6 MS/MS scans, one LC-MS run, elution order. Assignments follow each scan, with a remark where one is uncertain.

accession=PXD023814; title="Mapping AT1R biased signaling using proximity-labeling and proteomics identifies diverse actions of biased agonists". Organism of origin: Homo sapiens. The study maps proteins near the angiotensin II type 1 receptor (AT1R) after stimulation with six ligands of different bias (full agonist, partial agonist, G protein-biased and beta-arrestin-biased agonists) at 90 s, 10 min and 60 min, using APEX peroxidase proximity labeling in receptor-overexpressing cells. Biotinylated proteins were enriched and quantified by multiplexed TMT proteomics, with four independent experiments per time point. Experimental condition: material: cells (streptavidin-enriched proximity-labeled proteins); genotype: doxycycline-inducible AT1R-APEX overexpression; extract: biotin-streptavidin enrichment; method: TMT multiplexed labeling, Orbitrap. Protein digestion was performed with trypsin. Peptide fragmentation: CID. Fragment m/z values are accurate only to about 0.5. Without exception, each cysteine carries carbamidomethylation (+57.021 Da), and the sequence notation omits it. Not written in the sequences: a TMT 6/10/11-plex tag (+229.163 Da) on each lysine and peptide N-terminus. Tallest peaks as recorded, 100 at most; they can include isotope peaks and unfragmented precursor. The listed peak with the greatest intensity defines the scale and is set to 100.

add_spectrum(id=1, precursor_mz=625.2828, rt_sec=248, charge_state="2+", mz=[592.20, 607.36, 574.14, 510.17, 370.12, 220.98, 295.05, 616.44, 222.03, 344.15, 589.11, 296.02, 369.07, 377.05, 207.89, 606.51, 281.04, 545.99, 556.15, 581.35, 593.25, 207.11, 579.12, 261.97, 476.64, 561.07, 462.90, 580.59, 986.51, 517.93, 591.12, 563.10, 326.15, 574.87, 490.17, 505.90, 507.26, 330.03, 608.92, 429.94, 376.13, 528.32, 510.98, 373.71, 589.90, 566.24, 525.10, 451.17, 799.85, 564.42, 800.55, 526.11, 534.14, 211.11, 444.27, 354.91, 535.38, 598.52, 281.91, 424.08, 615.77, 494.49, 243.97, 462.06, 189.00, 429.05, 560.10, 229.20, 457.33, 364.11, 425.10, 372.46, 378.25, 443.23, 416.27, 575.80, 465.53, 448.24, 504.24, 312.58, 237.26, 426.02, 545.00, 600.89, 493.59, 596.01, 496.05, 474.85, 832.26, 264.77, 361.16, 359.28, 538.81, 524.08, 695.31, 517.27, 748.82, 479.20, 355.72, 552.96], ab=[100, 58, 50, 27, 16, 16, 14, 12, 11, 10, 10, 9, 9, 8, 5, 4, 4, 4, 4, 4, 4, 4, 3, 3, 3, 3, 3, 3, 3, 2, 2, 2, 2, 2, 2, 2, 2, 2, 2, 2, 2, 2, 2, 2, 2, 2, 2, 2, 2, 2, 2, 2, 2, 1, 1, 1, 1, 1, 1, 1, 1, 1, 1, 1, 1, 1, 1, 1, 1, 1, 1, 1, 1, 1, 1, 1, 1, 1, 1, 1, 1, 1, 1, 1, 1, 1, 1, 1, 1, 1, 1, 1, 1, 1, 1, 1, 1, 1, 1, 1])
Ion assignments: -
Likeliest peptide: none found

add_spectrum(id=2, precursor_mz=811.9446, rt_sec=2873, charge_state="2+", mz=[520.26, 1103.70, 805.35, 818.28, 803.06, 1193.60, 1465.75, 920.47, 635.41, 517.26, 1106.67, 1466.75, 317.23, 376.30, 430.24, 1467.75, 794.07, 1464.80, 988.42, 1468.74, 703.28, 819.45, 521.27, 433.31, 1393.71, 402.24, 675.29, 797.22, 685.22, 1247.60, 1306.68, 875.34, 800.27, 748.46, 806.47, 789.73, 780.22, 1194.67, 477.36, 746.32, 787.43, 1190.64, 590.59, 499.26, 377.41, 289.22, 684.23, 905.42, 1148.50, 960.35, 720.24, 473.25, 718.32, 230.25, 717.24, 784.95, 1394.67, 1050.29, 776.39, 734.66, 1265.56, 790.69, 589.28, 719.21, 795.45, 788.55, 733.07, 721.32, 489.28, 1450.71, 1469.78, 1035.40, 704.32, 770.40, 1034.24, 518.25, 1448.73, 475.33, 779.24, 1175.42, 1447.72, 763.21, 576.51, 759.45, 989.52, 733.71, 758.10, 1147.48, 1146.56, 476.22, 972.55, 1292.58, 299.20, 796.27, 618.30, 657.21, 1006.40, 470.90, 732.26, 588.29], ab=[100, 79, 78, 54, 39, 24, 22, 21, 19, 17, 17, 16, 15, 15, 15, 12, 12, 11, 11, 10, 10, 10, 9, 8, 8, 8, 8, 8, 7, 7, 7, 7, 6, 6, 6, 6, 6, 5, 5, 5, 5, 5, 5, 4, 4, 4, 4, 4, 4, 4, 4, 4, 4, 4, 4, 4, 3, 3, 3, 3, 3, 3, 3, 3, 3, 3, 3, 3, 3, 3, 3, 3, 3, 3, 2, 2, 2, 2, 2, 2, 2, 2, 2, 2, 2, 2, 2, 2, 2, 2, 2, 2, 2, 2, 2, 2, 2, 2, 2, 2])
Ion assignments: 376.30 -> y1, 377.41 -> y1 isotope, 433.31 -> y2, 477.36 -> b2, 517.26 -> y8(2+), 618.30 -> y4-NH3, 635.41 -> y4, 675.29 -> a4, 685.22 -> b4-H2O, 703.28 -> b4, 704.32 -> b4 isotope, 748.46 -> y5, 787.43 -> y6-H2O, 788.55 -> y6-H2O isotope, 800.27 -> b5-H2O, 803.06 -> precursor-H2O(2+), 805.35 -> y6, 806.47 -> y6 isotope, 818.28 -> b5, 819.45 -> b5 isotope, 875.34 -> b6, 920.47 -> y7, 988.42 -> b7, 989.52 -> b7 isotope, 1146.56 -> y9, 1190.64 -> b9, 1247.60 -> b10
Likeliest peptide: CSLLDGISDGK [50%]

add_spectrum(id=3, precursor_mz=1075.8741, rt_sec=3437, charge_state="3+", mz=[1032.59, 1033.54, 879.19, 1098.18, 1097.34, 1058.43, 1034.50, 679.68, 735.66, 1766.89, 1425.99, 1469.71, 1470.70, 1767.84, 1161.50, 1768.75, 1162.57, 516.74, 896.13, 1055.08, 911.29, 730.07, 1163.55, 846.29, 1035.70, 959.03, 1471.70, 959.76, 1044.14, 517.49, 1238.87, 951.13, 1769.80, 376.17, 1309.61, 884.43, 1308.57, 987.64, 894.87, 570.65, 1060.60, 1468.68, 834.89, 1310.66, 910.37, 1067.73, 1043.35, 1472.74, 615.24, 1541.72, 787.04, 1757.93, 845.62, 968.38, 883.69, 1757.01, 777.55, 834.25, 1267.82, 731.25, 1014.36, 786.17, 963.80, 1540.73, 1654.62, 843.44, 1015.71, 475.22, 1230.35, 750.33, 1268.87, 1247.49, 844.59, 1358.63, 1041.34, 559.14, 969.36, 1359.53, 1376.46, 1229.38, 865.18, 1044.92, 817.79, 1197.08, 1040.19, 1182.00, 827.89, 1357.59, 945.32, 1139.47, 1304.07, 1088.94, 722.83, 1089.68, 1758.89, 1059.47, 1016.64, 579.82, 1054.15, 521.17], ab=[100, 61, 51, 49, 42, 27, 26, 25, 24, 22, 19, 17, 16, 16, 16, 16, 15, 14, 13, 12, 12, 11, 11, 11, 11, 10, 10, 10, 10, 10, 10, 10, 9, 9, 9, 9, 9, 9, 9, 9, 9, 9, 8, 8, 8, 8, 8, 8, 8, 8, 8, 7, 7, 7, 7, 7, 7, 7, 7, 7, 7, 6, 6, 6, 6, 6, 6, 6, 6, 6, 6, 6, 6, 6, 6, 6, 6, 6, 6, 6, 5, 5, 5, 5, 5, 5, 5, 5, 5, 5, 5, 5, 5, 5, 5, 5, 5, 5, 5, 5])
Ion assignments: 376.17 -> y1, 475.22 -> y2, 516.74 -> y7(2+), 750.33 -> y4, 834.89 -> b13-NH3(2+) or b13-H2O(2+), 843.44 -> b13(2+), 846.29 -> y5-H2O, 879.19 -> b14(2+), 959.03 -> b15(2+), 1032.59 -> b16(2+) or y7, 1041.34 -> b7-NH3, 1058.43 -> b7, 1059.47 -> b7 isotope, 1097.34 -> b17(2+), 1139.47 -> b8-H2O, 1161.50 -> y8, 1308.57 -> y9, 1309.61 -> y9 isotope, 1357.59 -> b10, 1468.68 -> y10
Likeliest peptide: AYHEQLSVAEITNACFEPANQM[Oxidation]VK selected as M+1 [90%]
Mods: oxidation on M22
Matched intensity: 31%

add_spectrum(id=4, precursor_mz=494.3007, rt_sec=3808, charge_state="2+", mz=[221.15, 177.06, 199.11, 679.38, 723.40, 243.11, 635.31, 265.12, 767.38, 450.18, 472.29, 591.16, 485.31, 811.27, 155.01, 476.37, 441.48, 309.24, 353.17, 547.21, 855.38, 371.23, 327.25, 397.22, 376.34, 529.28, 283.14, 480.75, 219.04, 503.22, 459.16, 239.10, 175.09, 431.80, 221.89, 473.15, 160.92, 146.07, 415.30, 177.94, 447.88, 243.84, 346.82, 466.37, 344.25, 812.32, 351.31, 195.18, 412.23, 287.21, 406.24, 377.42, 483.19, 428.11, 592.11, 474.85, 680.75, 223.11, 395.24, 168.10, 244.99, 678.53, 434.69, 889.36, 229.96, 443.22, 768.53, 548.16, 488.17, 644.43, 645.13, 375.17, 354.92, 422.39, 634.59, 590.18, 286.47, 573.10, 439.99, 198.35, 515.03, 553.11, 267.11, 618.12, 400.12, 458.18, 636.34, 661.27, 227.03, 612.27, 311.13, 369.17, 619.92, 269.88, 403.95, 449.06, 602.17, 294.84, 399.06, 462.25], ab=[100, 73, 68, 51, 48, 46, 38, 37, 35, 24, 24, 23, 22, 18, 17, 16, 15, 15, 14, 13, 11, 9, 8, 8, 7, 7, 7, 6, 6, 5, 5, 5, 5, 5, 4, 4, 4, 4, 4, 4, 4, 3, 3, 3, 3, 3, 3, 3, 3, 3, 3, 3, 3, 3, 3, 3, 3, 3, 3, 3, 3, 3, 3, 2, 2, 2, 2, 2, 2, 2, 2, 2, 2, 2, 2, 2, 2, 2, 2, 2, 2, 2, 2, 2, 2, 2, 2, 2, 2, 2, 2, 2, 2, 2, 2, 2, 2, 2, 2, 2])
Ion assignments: -
Likeliest peptide: no reliable match

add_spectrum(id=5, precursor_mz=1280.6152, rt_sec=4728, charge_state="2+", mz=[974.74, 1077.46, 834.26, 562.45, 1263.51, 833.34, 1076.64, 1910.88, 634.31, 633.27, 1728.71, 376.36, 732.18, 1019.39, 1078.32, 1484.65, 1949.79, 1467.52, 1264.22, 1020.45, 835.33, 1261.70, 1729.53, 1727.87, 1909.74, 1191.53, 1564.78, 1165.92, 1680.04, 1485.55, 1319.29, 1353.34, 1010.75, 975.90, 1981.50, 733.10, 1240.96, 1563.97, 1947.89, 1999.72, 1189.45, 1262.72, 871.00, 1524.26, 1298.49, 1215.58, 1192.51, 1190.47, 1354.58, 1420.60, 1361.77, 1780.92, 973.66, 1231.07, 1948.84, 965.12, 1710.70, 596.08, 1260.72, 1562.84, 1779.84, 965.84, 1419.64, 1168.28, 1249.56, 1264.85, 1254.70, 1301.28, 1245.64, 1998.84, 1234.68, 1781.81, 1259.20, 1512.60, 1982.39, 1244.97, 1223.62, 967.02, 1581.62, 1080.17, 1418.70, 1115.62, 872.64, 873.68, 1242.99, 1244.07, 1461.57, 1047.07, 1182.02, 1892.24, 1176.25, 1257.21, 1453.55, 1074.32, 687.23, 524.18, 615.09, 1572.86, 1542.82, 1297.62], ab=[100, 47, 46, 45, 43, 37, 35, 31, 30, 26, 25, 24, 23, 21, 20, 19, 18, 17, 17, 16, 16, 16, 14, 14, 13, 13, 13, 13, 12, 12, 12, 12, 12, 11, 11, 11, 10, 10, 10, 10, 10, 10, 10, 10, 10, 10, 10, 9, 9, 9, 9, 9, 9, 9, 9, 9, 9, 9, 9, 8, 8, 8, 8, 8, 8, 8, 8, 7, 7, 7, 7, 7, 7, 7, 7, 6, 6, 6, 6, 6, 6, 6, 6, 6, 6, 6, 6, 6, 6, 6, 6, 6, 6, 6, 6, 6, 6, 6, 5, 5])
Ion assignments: -
Likeliest peptide: unknown

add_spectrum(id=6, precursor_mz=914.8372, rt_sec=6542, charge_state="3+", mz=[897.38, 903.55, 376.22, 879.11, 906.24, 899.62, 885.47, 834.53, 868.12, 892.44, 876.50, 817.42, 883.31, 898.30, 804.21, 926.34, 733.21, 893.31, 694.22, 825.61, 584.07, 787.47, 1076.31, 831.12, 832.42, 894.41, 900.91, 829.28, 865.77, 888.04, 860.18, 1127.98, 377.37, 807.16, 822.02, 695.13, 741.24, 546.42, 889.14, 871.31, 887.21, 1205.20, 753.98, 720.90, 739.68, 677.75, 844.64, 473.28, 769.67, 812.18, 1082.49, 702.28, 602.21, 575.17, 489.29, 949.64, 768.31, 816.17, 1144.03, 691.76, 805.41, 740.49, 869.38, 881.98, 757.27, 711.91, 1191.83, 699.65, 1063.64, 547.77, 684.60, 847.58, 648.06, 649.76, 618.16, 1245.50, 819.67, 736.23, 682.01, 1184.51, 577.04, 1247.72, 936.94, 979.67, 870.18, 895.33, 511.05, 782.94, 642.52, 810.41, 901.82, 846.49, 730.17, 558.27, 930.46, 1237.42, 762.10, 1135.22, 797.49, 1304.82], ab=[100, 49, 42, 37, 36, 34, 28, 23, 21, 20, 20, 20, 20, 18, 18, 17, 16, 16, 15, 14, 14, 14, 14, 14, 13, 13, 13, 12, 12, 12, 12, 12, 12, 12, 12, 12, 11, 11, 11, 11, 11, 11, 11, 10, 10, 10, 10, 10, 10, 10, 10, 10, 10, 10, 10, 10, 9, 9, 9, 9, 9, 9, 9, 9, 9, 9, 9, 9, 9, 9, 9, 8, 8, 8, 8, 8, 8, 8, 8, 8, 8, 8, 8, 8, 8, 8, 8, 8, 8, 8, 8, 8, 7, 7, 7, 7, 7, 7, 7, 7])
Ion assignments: -
Likeliest peptide: no peptide assigned